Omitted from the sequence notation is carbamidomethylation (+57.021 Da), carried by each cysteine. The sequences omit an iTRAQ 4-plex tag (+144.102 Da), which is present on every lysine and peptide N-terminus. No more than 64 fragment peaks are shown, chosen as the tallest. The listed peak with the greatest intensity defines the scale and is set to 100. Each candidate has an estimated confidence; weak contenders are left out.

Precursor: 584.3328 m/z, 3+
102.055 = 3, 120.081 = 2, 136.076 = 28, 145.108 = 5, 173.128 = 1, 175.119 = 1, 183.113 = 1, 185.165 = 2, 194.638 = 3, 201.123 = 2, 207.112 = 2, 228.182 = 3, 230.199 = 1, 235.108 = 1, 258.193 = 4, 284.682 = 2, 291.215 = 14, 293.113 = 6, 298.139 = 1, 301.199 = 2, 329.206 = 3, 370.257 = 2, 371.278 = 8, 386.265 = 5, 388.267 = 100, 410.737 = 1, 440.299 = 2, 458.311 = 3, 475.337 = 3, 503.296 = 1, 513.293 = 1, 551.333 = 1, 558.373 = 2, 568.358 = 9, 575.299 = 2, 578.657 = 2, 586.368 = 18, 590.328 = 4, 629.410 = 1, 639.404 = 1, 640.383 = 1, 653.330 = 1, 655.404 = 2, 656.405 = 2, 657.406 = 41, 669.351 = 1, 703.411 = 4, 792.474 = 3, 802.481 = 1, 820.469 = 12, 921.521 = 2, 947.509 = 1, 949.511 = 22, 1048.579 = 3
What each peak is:
- y1 +K, 291.215
- y2 +P, 388.267
- y2(2+), 194.638
- y3 +D, 503.296
- y4 +S, 590.328
- y5 +L, 703.411
- y6 +V, 802.481
- b1 +L, 258.193
- b2 +I, 371.278
- b3 +S, 458.311
- b4 +Q, 586.368
- b5 +A, 657.406
- b6 +Y, 820.469
- b7 +E, 949.511
- b8 +V, 1048.579
- y2-H2O, 370.257
- b3-H2O, 440.299
- b4-H2O, 568.358
- b5-NH3, 640.383
- a1, 230.199
- a4, 558.373
- a5, 629.410
- a6, 792.474
- a7, 921.521
- parent-NH3(3+), 578.657
- internal IS-CO, 173.128
- internal IS-H2O, 183.113
- internal IS, 201.123
- internal AY-CO, 207.112
- internal AY, 235.108
- internal YE, 293.113
- imm. E, 102.055
- imm. Y, 136.076
- intact tag, 145.108
Suggested sequence: LISQAYEVLSDPK, 0.99
Modifications: only the fixed ones | Chemical formula: C74[13C]6H131N17[15N]2O24 | Precursor error: +0.5 ppm | Explained intensity: 89% | Bond coverage: 12 of 12 | Source protein: DnaJ homolog subfamily A member 4 (Dnaja4, Q9JMC3) | Location: 47-59 | Taxon: Mus musculus | Precursor neutral mass: 1749.977 Da

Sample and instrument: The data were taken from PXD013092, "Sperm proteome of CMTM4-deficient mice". Biological source: Mus musculus. The sample: material: sperm; itraq mix: Cmtm4 knockout and wild type. Proteolysis was carried out with trypsin. Instrument for these spectra: Q Exactive.